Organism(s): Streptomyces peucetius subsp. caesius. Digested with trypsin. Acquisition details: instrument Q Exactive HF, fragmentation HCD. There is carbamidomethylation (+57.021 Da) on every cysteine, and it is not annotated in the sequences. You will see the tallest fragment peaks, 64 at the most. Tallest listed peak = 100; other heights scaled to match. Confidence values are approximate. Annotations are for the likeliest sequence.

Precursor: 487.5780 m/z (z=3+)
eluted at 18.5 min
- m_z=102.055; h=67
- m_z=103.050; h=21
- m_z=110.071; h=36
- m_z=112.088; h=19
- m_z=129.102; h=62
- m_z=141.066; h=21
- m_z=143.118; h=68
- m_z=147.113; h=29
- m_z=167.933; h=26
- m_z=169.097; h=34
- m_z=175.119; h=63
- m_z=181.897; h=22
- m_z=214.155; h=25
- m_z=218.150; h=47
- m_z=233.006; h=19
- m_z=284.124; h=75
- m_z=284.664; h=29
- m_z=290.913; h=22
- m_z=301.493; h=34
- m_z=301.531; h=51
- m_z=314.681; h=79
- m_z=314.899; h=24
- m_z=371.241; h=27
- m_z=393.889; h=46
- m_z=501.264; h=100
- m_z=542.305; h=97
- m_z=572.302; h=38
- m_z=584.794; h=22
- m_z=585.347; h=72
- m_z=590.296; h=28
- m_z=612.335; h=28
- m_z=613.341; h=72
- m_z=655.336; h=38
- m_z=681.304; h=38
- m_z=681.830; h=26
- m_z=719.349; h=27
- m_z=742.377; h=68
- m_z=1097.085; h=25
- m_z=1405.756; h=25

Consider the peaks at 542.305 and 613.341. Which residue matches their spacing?
The two peaks differ by 71.036; this matches alanine (A), residue mass 71.037.

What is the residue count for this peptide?
Length: 14 residues.

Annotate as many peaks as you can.
147.113 y1
218.150 y2
501.264 y5
572.302 y6
719.349 y7
371.241 b3
542.305 b5
613.341 b6
742.377 b7
129.102 y1-H2O
655.336 y7-CH4SO
585.347 a6
284.124 int(PAD)
102.055 imm E
112.088 imm R-NH3

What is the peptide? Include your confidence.
RLTGNAEM(ox)APADAK [0.99]

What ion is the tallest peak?
For m/z 501.264, the assignment is y5: the last 5 residues (PADAK), charge 1+.

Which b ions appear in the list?
b3, b5, b6 and b7.

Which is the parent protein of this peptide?
Large ribosomal subunit protein bL35 (rpmI, A0ABY6I2H5), residues 43 to 56.